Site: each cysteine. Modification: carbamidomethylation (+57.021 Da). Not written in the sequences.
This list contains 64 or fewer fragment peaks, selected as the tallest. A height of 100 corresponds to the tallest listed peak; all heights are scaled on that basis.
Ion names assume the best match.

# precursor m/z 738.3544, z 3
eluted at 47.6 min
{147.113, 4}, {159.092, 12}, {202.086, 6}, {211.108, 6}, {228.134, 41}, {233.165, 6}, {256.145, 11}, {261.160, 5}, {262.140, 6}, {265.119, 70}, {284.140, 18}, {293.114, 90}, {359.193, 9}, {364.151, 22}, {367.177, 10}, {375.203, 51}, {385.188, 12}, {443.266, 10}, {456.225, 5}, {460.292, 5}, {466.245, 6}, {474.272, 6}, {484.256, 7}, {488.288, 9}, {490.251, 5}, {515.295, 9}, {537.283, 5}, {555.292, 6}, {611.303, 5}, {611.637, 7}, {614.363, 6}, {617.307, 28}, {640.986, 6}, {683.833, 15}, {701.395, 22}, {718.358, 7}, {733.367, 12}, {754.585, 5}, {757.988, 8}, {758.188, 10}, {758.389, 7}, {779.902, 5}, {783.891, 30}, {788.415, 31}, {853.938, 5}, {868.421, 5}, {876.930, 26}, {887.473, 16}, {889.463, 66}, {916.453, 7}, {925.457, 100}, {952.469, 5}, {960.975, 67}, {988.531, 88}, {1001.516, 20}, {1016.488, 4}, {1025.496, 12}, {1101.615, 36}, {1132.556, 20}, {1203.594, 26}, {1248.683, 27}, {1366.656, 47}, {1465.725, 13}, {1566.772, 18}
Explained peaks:
| m/z | ion |
|---|---|
| 147.113 | y1 |
| 262.140 | y2 |
| 359.193 | y3 |
| 515.295 | y4 |
| 614.363 | y5 |
| 701.395 | y6 |
| 887.473 | y7 |
| 1001.516 | y8 |
| 1132.556 | y9 |
| 1203.594 | y10 |
| 1366.656 | y11 |
| 683.833 | y11++ |
| 1465.725 | y12 |
| 733.367 | y12++ |
| 1566.772 | y13 |
| 783.891 | y13++ |
| 876.930 | y14++ |
| 925.457 | y15++ |
| 617.307 | y15+++ |
| 960.975 | y16++ |
| 640.986 | y16+++ |
| 1025.496 | y17++ |
| 293.114 | b2 |
| 364.151 | b3 |
| 868.421 | y14-NH3++ |
| 916.453 | y15-H2O++ |
| 952.469 | y16-NH3++ |
| 1016.488 | y17-H2O++ |
| 265.119 | a2 |
| 256.145 | int PW-CO |
| 284.140 | int PW |
| 367.177 | int PWT-H2O |
| 385.188 | int PWT |
| 456.225 | int APWT |
| 484.256 | int PWTV |
| 718.358 | int PWTVYA |
| 159.092 | imm W |
ID: YEAPWTVYAMNWSVRPDK
Posterior probability: 0.99
Other candidates: none
PTMs: none; Elemental formula: C103H145N25O28S; Monoisotopic mass: 2212.0412 Da; Explained intensity: 63%; Bonds covered: 17 of 17; Measured neutral mass: 2212.041 Da
Likely interfering peptide: LNFIVTGLQDIDK [z=2] - b2 228.134, b3 375.203, b4 488.288, y4 490.251, y7 788.415, y8 889.463, y9 988.531, y10 1101.615, y11 1248.683

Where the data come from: Species listed for the study: Homo sapiens and Mus musculus. Recorded for this sample: genotype: JMJD5 catalytically dead mutant. For digestion, trypsin was used. Note that the data were acquired on Orbitrap Fusion Lumos with HCD fragmentation.